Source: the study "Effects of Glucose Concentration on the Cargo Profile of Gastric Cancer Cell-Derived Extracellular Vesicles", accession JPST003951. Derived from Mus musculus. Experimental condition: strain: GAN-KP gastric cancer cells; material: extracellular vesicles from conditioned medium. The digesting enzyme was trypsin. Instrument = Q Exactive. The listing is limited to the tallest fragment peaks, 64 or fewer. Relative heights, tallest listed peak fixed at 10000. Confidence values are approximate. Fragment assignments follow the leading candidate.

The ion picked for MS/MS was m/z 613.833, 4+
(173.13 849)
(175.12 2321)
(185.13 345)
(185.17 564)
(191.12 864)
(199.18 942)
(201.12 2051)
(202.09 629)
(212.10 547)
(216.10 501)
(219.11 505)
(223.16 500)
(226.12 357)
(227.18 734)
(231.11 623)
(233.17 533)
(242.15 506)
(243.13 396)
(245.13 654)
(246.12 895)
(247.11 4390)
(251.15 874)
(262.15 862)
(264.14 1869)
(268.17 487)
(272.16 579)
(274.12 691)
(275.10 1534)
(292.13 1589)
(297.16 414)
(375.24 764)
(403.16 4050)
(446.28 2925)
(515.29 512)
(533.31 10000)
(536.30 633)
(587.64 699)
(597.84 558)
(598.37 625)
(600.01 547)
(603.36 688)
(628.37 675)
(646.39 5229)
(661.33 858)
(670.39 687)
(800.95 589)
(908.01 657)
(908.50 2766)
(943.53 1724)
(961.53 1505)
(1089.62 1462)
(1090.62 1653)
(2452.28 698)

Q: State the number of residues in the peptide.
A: Length: 22 residues.

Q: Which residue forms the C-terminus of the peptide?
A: R (arginine).

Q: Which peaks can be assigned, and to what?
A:
ion	m/z
internal TV-CO	173.13
y1	175.12
internal AL	185.13
internal FA-CO	191.12
internal TV	201.12
internal ASG	216.10
internal FA	219.11
internal LH-CO	223.16
y2-NH3	245.13
internal LH	251.15
y2	262.15
a2	264.14
internal LSA	272.16
b2-H2O	274.12
b2-NH3	275.10
b2	292.13
y3	375.24
b3-NH3	403.16
y4	446.28
y5-H2O	515.29
y5	533.31
y6-H2O	628.37
y6	646.39
y12^2	670.39
y17^2	908.01
y18^2	943.53
y9	961.53
y10	1089.62
y10 isotope	1090.62

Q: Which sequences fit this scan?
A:
  QYQFASGAFLHIKDTVLSALSR [firm, 99%]

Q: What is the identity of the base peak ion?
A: It is y5 at m/z 533.31: the last 5 residues (SALSR), charge 1+.